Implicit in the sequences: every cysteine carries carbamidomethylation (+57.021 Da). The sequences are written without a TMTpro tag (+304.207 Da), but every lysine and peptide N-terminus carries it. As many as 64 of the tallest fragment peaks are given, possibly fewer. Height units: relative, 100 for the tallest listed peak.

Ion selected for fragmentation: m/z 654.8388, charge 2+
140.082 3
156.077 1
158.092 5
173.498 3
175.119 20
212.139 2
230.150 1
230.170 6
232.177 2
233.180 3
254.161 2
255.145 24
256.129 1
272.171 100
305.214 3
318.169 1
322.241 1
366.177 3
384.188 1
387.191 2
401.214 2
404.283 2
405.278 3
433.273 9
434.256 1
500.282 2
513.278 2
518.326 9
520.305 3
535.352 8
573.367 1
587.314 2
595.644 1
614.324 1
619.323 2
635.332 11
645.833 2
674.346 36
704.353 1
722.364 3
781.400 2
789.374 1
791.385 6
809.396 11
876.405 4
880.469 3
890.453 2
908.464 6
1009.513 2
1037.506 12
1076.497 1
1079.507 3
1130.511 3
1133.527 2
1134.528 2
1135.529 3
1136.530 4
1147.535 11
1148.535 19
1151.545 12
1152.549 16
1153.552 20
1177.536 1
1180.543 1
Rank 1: QSDSSVEPR (99%)
PTMs: only the fixed ones
Calculated mass: 1307.6642 Da
Error: -0.9 ppm
Bond coverage: 8 of 8
Order taken from the database: none
Peak identities: 175.119: y1, 272.171: y2, 401.214: y3, 500.282: y4, 587.314: y5, 674.346: y6, 789.374: y7, 876.405: y8, 433.273: b1, 520.305: b2, 635.332: b3, 722.364: b4, 809.396: b5, 908.464: b6, 1037.506: b7, 158.092: y1-NH3, 254.161: y2-H2O, 255.145: y2-NH3, 384.188: y3-NH3, 704.353: b4-H2O, 791.385: b5-H2O, 890.453: b6-H2O, 405.278: a1, 781.400: a5, 880.469: a6, 1009.513: a7, 645.833: p-H2O^2, 305.214: cleaved tag

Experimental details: Biological source: Rattus norvegicus. Cleavage enzyme: trypsin. Spectra were acquired by HCD fragmentation; the instrument was Orbitrap Fusion.